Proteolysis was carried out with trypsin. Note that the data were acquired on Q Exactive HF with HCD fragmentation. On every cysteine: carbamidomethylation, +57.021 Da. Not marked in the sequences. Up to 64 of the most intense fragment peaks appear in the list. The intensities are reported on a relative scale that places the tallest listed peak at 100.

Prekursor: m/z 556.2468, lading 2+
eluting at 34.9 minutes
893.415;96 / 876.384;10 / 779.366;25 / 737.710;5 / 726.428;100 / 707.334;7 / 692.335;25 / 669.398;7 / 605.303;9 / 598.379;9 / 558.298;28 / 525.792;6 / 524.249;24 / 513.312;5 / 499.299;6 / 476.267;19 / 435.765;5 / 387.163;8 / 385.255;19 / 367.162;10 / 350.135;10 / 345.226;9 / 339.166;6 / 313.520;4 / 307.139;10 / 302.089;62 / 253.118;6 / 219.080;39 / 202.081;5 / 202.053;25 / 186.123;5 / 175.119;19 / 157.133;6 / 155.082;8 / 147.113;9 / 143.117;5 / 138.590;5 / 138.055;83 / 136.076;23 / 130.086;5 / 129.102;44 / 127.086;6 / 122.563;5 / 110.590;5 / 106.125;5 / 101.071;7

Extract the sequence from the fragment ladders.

The precursor appears at m/z 556.2468 with charge 2+; its neutral mass is 1110.479 Da.

Beginning at water plus a proton (19.018), read the y ions from the C-terminus:
y1 175.119: +156.101 = R
y3 345.226: +170.107 = a gap that could be A + V, or G + L/I
y4 476.267: +131.041 = M
y5 605.303: +129.036 = E
y6 692.335: +87.032 = S
y7 779.366: +87.031 = S
y8 893.415: +114.049 = N
The last y ion falls 218.07 short of MH+, which corresponds to a gap that could be A + M(+15.99), or M + S

These singly charged ions give only part of the sequence: [218.07]NSSEM[170.107]R.

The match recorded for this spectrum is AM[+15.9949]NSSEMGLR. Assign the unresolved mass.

Gap 218.07 -> AM[+15.9949] (218.073)
Gap 170.107 -> GL (170.106)
Peptide mass: 1110.480 Da (calculated).

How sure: confident
Explained peaks:
  175.12 y1 +R
  345.23 y3 +GL
  476.27 y4 +M
  605.30 y5 +E
  692.34 y6 +S
  779.37 y7 +S
  893.42 y8 +N
  219.08 b2 +AM[+15.9949]
  876.38 y8-NH3
  155.08 b2-CH4SO
  524.25 p-CH4SO++